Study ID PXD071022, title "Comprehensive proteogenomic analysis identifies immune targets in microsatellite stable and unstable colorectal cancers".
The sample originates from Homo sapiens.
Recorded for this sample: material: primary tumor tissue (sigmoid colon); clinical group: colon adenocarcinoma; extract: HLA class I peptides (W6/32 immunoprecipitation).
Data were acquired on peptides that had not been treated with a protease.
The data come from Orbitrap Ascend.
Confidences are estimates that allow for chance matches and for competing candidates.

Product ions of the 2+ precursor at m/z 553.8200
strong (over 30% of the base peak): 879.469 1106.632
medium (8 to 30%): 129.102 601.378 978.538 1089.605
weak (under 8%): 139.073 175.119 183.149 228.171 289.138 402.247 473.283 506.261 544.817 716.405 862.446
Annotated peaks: prec (1106.63), y7 (879.47), y8 (978.54), y5 (601.38), y6 (716.41), y4 (473.28), b4 (506.26), b2 (228.17), prec-H2O^2 (544.82), y7-NH3 (862.45), y3 (402.25), y1 (175.12)
Top candidate: KVYDKAINR [99%]
Mods: none; Molecular formula: C49H83N15O14; Calculated monoisotopic mass: 1105.6244 Da; Intensity explained: 88%; Bond coverage: 7 of 8; Measured neutral mass: 1105.625 Da; Stretches of unproven order: I7-N8